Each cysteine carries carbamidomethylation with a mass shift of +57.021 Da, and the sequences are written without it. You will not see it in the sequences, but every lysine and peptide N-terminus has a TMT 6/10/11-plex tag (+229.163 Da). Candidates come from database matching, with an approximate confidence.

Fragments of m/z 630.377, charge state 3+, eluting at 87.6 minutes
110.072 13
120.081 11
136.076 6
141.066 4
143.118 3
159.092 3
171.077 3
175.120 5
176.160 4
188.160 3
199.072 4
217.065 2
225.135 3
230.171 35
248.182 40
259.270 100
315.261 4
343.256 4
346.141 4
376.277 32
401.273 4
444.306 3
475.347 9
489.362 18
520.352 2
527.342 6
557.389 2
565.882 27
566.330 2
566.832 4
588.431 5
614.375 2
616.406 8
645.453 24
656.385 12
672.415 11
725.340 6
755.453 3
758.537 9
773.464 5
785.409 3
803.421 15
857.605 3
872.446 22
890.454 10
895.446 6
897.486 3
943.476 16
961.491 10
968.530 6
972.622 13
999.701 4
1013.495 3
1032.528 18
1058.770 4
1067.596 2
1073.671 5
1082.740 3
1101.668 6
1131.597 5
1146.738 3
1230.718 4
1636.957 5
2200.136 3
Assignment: PSLEM(ox)SAAVLGVLK (confidence 0.99)
Elemental formula: C79[13C]8H151N17[15N]2O24S
Calculated monoisotopic mass: 1888.1109 Da
Intensity explained: 41%
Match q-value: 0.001
Residues whose order the peaks leave open: P1-L3
Fragment ions:
  230.17 intact tag
  376.28 y(1)
  645.45 y(4)
  872.45 b(6)-H2O
  489.36 y(2)
  1032.53 b(8)
  943.48 b(7)-H2O
  803.42 b(5)
  656.39 b(4)
  890.45 b(6)
  961.49 b(7)
  758.54 y(5)
  968.53 b(8)-CH4SO
  527.34 b(3)
  1131.60 b(9)
  588.43 y(3)
  785.41 b(5)-H2O
  857.61 y(6)
  897.49 b(7)-CH4SO
  1067.60 b(9)-CH4SO

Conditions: The sample is from Bacillus subtilis PY79. The peptides come from proteins digested with trypsin. The instrument used was Orbitrap Fusion.